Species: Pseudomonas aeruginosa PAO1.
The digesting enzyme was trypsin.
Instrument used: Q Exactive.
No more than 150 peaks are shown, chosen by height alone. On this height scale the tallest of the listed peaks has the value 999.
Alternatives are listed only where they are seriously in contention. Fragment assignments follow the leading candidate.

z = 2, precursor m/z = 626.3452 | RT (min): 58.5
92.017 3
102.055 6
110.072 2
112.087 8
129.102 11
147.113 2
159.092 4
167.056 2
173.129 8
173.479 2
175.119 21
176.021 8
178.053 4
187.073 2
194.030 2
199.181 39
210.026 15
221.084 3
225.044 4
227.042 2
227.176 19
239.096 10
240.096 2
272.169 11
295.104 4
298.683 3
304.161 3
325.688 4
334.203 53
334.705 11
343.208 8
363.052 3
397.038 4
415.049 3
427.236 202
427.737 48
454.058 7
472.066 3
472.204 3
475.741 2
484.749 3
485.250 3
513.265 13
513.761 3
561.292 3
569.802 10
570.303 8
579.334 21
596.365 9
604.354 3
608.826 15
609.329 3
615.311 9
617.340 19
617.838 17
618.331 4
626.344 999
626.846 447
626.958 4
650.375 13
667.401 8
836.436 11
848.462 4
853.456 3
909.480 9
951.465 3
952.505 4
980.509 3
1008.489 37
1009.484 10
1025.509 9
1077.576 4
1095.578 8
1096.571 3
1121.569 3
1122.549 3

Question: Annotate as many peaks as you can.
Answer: 175.119 y(1) +R | 272.169 y(2) +P | 343.208 y(3) +A | 596.365 y(5) +PR | 667.401 y(6) +A | 334.203 y(6)(2+) | 853.456 y(8) +GE | 427.236 y(8)(2+) | 484.749 y(9)(2+) +D | 1025.509 y(10) +G | 513.265 y(10)(2+) | 569.802 y(11)(2+) +L | 227.176 b(2) +LL | 909.480 b(9) | 980.509 b(10) +A | 1077.576 b(11) +P | 579.334 y(5)-NH3 | 650.375 y(6)-NH3 | 325.688 y(6)-NH3(2+) | 836.436 y(8)-NH3 | 951.465 y(9)-NH3 | 475.741 y(9)-H2O(2+) | 1008.489 y(10)-NH3 | 1121.569 y(11)-NH3 | 561.292 y(11)-NH3(2+) | 199.181 a(2) | 617.340 p-H2O(2+) | 626.344 p(2+) | 187.073 internal-GE | 102.055 E immonium | 112.087 R-NH3 immonium | 334.705 y(6)(2+) iso1 | 427.737 y(8)(2+) iso1 | 485.250 y(9)(2+) iso1 | 570.303 y(11)(2+) iso1 | 617.838 p-H2O(2+) iso1 | 626.846 p(2+) iso1 | 1009.484 y(10)-NH3 iso1

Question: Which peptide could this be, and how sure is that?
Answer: LLGDGEAPRAPR (high, 99%)

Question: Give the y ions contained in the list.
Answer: y1, y2, y3, y5, y6, y8, y9, y10 and y11.

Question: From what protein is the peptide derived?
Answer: Pyochelin synthetase PchF (pchF, Q9HWG4), residues 423 to 434.

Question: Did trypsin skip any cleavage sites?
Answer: 1: after R9.